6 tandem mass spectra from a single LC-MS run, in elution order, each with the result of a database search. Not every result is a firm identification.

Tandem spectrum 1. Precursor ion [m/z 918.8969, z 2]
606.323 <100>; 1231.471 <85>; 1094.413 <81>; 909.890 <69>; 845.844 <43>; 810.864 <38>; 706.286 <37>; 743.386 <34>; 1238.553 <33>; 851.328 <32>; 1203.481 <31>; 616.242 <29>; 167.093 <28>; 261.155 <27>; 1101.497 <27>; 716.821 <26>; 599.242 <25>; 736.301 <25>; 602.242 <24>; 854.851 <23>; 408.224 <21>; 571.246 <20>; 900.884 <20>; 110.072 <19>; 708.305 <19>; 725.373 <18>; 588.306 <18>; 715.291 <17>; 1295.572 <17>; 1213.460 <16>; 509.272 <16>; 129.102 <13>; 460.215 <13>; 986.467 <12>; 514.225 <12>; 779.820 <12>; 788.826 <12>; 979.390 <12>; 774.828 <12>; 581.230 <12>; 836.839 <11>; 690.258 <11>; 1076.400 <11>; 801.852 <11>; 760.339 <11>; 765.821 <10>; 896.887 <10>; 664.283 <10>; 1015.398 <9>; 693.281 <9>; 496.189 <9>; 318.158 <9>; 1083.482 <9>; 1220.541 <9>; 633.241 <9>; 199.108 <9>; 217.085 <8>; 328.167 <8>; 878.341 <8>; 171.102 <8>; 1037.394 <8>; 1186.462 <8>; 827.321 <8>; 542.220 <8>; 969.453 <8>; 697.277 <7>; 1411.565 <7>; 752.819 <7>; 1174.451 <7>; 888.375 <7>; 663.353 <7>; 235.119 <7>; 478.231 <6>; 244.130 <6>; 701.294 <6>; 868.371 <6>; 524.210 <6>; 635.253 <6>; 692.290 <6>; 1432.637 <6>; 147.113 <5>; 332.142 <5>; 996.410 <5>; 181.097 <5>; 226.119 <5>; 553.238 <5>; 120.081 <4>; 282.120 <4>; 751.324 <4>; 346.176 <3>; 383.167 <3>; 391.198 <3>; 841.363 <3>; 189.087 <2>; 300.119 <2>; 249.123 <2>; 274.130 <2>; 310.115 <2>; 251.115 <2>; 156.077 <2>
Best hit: TDTSHH[+57.0215]DQDHPTFNK
Estimated confidence: 0.45
Next best: TDTSH[+57.0215]HDQDHPTFNK, 0.30
Peaks accounted for for the first candidate:
147.113  y1 +K
261.155  y2 +N
408.224  y3 +F
509.272  y4 +T
606.323  y5 +P
743.386  y6 +H
986.467  y8 +QD
1101.497  y9 +D
1295.572  y10 +H[+57.0215]
1432.637  y11 +H
716.821  y11 2+
760.339  y12 2+ +S
810.864  y13 2+ +T
868.371  y14 2+ +D
217.085  b2 +TD
542.220  b5 +TSH
736.301  b6 +H[+57.0215]
851.328  b7 +D
979.390  b8 +Q
1094.413  b9 +D
1231.471  b10 +H
616.242  b10 2+
715.291  b12 2+ +PT
788.826  b13 2+ +F
845.844  b14 2+ +N
129.102  y1-H2O
244.130  y2-NH3
391.198  y3-NH3
725.373  y6-H2O
969.453  y8-NH3
1083.482  y9-H2O
708.305  y11-NH3 2+
751.324  y12-H2O 2+
801.852  y13-H2O 2+
300.119  b3-H2O
524.210  b5-H2O
1076.400  b9-H2O
1213.460  b10-H2O
1411.565  b12-H2O
706.286  b12-H2O 2+
779.820  b13-H2O 2+
836.839  b14-H2O 2+
189.087  a2
514.225  a5
1203.481  a10
909.890  parent-H2O 2+
181.097  internal-PT-H2O
199.108  internal-PT
235.119  internal-HP
249.123  internal-TF
282.120  internal-H[+57.0215]D-CO
310.115  internal-H[+57.0215]D
328.167  internal-PTF-H2O
346.176  internal-PTF
110.072  immonium H
120.081  immonium F

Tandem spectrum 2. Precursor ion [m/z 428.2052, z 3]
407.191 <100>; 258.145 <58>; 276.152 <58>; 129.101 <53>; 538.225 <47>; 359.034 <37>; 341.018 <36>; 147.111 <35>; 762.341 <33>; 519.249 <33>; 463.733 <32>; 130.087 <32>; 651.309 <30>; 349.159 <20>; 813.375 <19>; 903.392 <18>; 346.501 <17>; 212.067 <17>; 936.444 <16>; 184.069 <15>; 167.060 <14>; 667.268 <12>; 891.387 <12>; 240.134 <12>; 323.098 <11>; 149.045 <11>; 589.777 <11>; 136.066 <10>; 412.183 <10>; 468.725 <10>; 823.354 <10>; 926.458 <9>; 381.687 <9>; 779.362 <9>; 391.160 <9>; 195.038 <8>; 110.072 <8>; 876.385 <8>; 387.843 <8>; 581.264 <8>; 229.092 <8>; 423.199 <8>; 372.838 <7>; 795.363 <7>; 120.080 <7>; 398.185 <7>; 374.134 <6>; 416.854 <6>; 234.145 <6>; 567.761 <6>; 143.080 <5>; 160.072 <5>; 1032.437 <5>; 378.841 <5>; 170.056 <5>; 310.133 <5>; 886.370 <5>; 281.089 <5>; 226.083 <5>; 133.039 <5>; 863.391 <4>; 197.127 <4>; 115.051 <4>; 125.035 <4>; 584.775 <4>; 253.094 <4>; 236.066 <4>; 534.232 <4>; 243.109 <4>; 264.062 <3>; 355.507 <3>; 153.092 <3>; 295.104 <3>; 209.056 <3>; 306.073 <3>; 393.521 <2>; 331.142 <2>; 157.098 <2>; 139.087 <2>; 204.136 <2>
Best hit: NNQIDH[+57.0215]IDEK
Estimated confidence: 0.55
Next best: NNQIDHID[+57.0215]EK, 0.10; NNQID[+57.0215]HIDEK, 0.10
Peaks accounted for for the first candidate:
147.111  y1 +K
276.152  y2 +E
813.375  y6
407.191  y6 2+
926.458  y7 +I
463.733  y7 2+
584.775  y9 2+ +NQ
229.092  b2 +NN
129.101  y1-H2O
130.087  y1-NH3
258.145  y2-H2O
795.363  y6-H2O
398.185  y6-H2O 2+
519.249  y8-NH3 2+
212.067  b2-NH3
423.199  internal-IDH[+57.0215]
538.225  internal-DH[+57.0215]ID
110.072  immonium H

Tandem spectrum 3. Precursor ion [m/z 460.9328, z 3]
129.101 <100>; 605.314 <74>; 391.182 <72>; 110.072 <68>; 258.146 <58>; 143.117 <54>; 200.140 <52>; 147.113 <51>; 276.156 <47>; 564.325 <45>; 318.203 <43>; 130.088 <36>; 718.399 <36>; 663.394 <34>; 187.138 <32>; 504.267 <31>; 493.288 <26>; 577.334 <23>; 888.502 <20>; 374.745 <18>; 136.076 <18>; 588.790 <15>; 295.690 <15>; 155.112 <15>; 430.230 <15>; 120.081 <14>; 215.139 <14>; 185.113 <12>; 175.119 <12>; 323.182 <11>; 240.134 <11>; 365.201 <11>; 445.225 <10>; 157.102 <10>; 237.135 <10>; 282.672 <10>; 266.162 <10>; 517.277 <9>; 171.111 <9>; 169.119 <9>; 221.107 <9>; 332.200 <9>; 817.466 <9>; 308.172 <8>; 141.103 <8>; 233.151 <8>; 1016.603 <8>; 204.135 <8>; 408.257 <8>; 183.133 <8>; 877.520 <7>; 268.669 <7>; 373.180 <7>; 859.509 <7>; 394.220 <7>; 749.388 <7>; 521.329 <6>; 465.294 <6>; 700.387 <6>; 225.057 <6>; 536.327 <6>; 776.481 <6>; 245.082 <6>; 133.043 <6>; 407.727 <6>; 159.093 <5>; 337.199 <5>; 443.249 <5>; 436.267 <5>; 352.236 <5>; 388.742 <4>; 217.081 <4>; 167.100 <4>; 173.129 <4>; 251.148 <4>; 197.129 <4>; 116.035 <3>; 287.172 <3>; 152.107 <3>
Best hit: [+57.0215]-AVHKAVLTIDEK
Estimated confidence: 0.45
Next best: AVHK[+57.0215]AVLTIDEK, 0.20; AVH[+57.0215]KAVLTIDEK, 0.05
Peaks accounted for for the first candidate:
147.113  y1 +K
276.156  y2 +E
391.182  y3 +D
504.267  y4 +I
605.314  y5 +T
718.399  y6 +L
817.466  y7 +V
888.502  y8 +A
1016.603  y9 +K
577.334  y10 2+ +H
493.288  b4
564.325  b5 +A
663.394  b6 +V
332.200  b6 2+
776.481  b7 +L
388.742  b7 2+
877.520  b8 +T
129.101  y1-H2O
130.088  y1-NH3
258.146  y2-H2O
700.387  y6-H2O
859.509  b8-H2O
200.140  a2
337.199  a3
465.294  a4
536.327  a5
143.117  internal-AV-CO
171.111  internal-AV
197.129  internal-LT-H2O
215.139  internal-LT
237.135  internal-VH
266.162  internal-HK
436.267  internal-VHKA
443.249  internal-LTID
110.072  immonium H

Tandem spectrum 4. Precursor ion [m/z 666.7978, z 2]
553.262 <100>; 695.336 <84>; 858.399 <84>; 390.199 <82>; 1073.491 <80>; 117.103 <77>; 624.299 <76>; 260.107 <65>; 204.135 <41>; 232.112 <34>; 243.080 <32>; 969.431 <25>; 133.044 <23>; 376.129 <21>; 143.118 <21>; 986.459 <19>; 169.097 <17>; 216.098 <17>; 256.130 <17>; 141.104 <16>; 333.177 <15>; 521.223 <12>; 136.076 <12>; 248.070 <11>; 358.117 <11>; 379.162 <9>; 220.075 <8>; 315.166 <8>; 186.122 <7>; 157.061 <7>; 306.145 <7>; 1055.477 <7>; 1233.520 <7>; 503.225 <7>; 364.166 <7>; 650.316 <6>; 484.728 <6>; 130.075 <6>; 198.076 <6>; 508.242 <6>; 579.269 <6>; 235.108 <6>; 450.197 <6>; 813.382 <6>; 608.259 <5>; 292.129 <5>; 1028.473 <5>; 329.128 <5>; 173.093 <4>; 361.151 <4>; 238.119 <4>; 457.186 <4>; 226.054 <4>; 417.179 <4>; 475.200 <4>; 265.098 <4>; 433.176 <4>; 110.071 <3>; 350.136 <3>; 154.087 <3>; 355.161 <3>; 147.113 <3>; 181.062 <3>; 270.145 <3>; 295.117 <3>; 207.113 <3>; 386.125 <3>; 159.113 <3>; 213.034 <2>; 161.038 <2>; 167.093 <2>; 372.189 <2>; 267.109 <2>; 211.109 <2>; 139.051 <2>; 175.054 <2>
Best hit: VC[+57.0215]SQYAAYGEK[+57.0215]
Estimated confidence: 0.65
Next best: VC[+57.0215]SQYAAYGE[+57.0215]K, 0.05
Peaks accounted for for the first candidate:
204.135  y1 +K[+57.0215]
333.177  y2 +E
390.199  y3 +G
553.262  y4 +Y
624.299  y5 +A
695.336  y6 +A
858.399  y7 +Y
986.459  y8 +Q
1073.491  y9 +S
1233.520  y10 +C[+57.0215]
260.107  b2 +VC[+57.0215]
475.200  b4 +SQ
186.122  y1-H2O
315.166  y2-H2O
372.189  y3-H2O
969.431  y8-NH3
484.728  y8-H2O 2+
1055.477  y9-H2O
608.259  y10-H2O 2+
329.128  b3-H2O
457.186  b4-H2O
232.112  a2
207.113  internal-YA-CO
216.098  internal-SQ
220.075  internal-C[+57.0215]S-CO
235.108  internal-YA
248.070  internal-C[+57.0215]S
292.129  internal-QY
306.145  internal-YAA
350.136  internal-YGE
358.117  internal-C[+57.0215]SQ-H2O
361.151  internal-SQY-H2O
376.129  internal-C[+57.0215]SQ
379.162  internal-SQY
450.197  internal-SQYA
133.044  immonium C(cam)
136.076  immonium Y

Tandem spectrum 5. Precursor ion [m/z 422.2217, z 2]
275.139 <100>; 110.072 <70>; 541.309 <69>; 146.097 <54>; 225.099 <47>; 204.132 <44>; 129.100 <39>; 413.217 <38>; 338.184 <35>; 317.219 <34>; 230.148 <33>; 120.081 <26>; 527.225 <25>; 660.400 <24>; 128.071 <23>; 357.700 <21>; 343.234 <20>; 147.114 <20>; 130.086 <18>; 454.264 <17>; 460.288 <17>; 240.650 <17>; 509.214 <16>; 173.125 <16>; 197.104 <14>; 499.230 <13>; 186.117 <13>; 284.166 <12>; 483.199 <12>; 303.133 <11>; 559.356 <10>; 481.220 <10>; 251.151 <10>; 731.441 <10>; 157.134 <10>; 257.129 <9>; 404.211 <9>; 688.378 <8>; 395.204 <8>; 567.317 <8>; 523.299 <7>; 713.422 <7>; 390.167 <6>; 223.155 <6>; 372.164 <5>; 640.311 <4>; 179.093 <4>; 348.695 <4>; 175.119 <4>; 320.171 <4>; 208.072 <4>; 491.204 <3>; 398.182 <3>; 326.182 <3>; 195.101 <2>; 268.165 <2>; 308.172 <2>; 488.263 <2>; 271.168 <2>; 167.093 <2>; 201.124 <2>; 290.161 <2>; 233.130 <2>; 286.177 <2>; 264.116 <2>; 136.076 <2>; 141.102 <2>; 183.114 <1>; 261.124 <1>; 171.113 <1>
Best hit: [+26.0157]-EFSHLGK
Estimated confidence: 0.85
Mass error: +0.2 ppm
Share of listed intensity explained: 62%
Bonds covered: 6 of 6
Peaks accounted for:
147.114  y1 +K
204.132  y2 +G
317.219  y3 +L
541.309  y5 +SH
688.378  y6 +F
303.133  b2 +[+26.0157]-EF
390.167  b3 +S
527.225  b4 +H
264.116  b4 2+
640.311  b5 +L
130.086  y1-NH3
523.299  y5-H2O
509.214  b4-H2O
128.071  a1
275.139  a2
499.230  a4
413.217  parent-H2O 2+
171.113  internal-LG
197.104  internal-SH-CO
223.155  internal-HL-CO
225.099  internal-SH
251.151  internal-HL
308.172  internal-HLG
320.171  internal-SHL-H2O
338.184  internal-SHL
372.164  internal-FSH
395.204  internal-SHLG
110.072  immonium H
120.081  immonium F

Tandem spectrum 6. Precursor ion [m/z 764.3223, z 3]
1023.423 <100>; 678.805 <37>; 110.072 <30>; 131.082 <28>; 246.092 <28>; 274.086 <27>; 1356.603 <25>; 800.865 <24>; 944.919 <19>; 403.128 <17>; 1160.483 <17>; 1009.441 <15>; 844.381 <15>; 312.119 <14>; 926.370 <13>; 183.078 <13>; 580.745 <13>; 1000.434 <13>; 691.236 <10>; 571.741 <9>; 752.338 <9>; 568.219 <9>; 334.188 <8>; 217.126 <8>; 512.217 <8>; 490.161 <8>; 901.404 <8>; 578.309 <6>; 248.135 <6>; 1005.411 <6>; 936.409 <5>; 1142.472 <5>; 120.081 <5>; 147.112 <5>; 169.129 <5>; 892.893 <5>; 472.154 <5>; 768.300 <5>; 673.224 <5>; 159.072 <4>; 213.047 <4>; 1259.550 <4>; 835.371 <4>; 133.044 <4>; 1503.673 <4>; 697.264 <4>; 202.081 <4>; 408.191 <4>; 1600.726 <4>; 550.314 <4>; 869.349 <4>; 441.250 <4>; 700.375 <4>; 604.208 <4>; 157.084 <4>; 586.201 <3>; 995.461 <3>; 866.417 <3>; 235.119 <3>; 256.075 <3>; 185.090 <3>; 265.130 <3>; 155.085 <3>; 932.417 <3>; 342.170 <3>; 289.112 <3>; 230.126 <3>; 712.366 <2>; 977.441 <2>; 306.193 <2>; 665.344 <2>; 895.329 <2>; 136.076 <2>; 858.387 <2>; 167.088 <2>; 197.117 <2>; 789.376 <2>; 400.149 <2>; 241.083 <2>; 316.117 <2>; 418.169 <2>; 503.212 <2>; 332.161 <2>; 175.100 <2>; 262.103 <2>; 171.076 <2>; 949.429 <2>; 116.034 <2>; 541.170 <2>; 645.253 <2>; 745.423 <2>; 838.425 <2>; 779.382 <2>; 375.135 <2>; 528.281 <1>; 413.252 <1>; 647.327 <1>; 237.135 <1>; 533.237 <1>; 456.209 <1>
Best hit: [+26.0157]-SC[+57.0215]ESNSPFPVHPGTAEC[+57.0215]C[+57.0215]TK
Estimated confidence: 0.90
Mass error: -0.1 ppm
Share of listed intensity explained: 77%
Bonds covered: 17 of 19
Peaks accounted for:
147.112  y1 +K
408.191  y3 +C[+57.0215]T
568.219  y4 +C[+57.0215]
697.264  y5 +E
768.300  y6 +A
869.349  y7 +T
926.370  y8 +G
1023.423  y9 +P
512.217  y9 2+
1160.483  y10 +H
580.745  y10 2+
1259.550  y11 +V
1356.603  y12 +P
678.805  y12 2+
1503.673  y13 +F
752.338  y13 2+
1600.726  y14 +P
800.865  y14 2+
844.381  y15 2+ +S
901.404  y16 2+ +N
944.919  y17 2+ +S
1009.441  y18 2+ +E
274.086  b2 +[+26.0157]-SC[+57.0215]
403.128  b3 +E
490.161  b4 +S
604.208  b5 +N
691.236  b6 +S
1005.411  y9-H2O
503.212  y9-H2O 2+
1142.472  y10-H2O
571.741  y10-H2O 2+
835.371  y15-H2O 2+
892.893  y16-NH3 2+
936.409  y17-NH3 2+
1000.434  y18-H2O 2+
256.075  b2-H2O
472.154  b4-H2O
673.224  b6-H2O
246.092  a2
375.135  a3
202.081  internal-SN
235.119  internal-HP
237.135  internal-VH
289.112  internal-SNS
332.161  internal-SPF
334.188  internal-PVH
441.250  internal-PFPV
456.209  internal-PGTAE
578.309  internal-PFPVH
110.072  immonium H
120.081  immonium F
133.044  immonium C(cam)

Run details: Sample origin: Homo sapiens. The study tests whether human amniotic fluid glycoproteins bind the macrophage galactose-type C-type lectin (MGL, CLEC10A), a possible immunoregulatory route during pregnancy. Amniotic fluid proteins were isolated by MGL pull-down and by the GalNAc-binding lectins WFL and VVL, and identified by LC-MS/MS. MGL-isolated proteins were also separated by gel into fractions. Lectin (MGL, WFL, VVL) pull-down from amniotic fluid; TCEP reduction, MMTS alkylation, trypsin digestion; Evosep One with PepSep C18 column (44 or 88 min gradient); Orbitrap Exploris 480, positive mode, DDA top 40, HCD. Conditions of this sample: material: amniotic fluid. Protein cleavage by trypsin. Acquisition instrument: Orbitrap Exploris 480.